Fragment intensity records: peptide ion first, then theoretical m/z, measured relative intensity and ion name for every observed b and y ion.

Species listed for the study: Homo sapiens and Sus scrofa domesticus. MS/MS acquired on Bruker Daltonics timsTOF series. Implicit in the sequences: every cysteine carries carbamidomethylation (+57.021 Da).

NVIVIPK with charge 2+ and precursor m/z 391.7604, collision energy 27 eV
- [244.166, 100] "y2"
- [357.250, 46] "y3"
- [456.318, 90] "y4"
- [569.402, 56] "y5"
- [668.471, 32] "y6"

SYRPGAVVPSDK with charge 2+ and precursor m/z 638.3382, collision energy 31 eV
- [407.204, 35] "b3"
- [446.225, 73] "y4"
- [545.293, 77] "y5"
- [632.315, 42] "b6"
- [644.361, 42] "y6"
- [731.383, 45] "b7"
- [830.452, 100] "b8"
- [869.473, 28] "y9"
- [1014.537, 41] "b10"
- [1025.574, 6] "y10"

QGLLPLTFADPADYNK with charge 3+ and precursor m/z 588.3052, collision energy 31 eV
- [299.171, 96] "b3"
- [411.685, 75] "y7++"
- [412.255, 69] "b4"
- [509.308, 39] "b5"
- [539.246, 100] "y4"
- [610.283, 96] "y5"
- [622.392, 67] "b6"
- [707.336, 92] "y6"
- [723.440, 67] "b7"
- [822.363, 83] "y7"
- [893.400, 88] "y8"
- [941.545, 52] "b9"
- [1040.468, 51] "y9"
- [1056.572, 60] "b10"

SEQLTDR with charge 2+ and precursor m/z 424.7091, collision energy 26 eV
- [290.146, 61] "y2"
- [345.140, 43] "b3"
- [391.194, 100] "y3"
- [458.225, 37] "b4"
- [504.278, 76] "y4"
- [632.336, 50] "y5"
- [761.379, 42] "y6"

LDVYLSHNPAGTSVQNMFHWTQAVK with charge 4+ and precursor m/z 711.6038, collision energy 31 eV
- [229.118, 82] "b2"
- [328.187, 94] "b3"
- [414.716, 86] "b7++"
- [445.277, 60] "y4"
- [491.250, 81] "b4"
- [508.769, 90] "y8++"
- [555.783, 98] "b10++"
- [574.289, 59] "y9++"
- [691.366, 81] "b6"
- [695.340, 74] "y11++"
- [744.874, 54] "y12++"
- [788.390, 47] "y13++"
- [828.425, 98] "b7"
- [838.914, 100] "y14++"
- [867.425, 58] "y15++"
- [869.463, 58] "y7"
- [902.944, 75] "y16++"
- [914.438, 19] "b17++"
- [942.468, 44] "b8"
- [951.470, 41] "y17++"
- [1008.491, 27] "y18++"
- [1016.531, 32] "y8"
- [1120.537, 54] "y20++"
- [1147.572, 8] "y9"

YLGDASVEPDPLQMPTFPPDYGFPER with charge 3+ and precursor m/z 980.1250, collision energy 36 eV
- [304.162, 9] "y2"
- [401.214, 100] "y3"
- [539.254, 87] "y9++"
- [605.304, 71] "y5"
- [711.838, 62] "y12++"
- [768.367, 33] "y6"
- [835.383, 54] "b8"
- [980.447, 71] "y8"
- [1047.463, 12] "b10"
- [1077.500, 41] "y9"